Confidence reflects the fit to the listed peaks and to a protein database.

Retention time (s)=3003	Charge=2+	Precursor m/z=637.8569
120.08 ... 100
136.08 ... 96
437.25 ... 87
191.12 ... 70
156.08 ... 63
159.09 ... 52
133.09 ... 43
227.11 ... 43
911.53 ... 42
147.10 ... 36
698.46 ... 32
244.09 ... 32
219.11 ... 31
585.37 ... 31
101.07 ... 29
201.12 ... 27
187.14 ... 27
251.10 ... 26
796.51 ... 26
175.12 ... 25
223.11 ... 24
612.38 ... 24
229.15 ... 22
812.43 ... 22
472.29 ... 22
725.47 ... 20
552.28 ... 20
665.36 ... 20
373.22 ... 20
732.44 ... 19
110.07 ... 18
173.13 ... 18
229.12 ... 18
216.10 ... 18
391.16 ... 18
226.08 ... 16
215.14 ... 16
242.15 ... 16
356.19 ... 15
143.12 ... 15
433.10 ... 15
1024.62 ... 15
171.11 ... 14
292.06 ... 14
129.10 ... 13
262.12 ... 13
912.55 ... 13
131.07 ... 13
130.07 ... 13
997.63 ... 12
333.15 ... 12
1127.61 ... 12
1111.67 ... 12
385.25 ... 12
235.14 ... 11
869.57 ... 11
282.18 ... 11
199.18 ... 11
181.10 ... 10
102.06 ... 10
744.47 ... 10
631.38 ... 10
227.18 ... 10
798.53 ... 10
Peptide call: YSIDALNLRPL
ID confidence: very strong, 99%
PTMs: none
Chemical formula: C58H95N15O17
Calculated monoisotopic mass: 1273.7030 Da
Bond coverage: 8 of 10
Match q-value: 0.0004
Neutral mass: 1273.699 Da
Order not shown by the fragments: N7-L8, P10-L11
Peaks accounted for:
* 136.08 = immonium Y
* 223.11 = a2
* 229.15 = y2
* 251.10 = b2
* 385.25 = y3
* 612.38 = y5
* 725.47 = y6
* 796.51 = y7
* 911.53 = y8
* 1024.62 = y9
* 1111.67 = y10

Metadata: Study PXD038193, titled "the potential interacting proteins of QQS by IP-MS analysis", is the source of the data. The sample material stems from Arabidopsis thaliana. Experimental condition: material: anthers; time: flower stage 12-15; genotype: QQS overexpression (35S:QQS-GFP); extract: anti-GFP immunoprecipitation. The digestion used trypsin. Mass spectrometer: LTQ. Fragmentation method: HCD.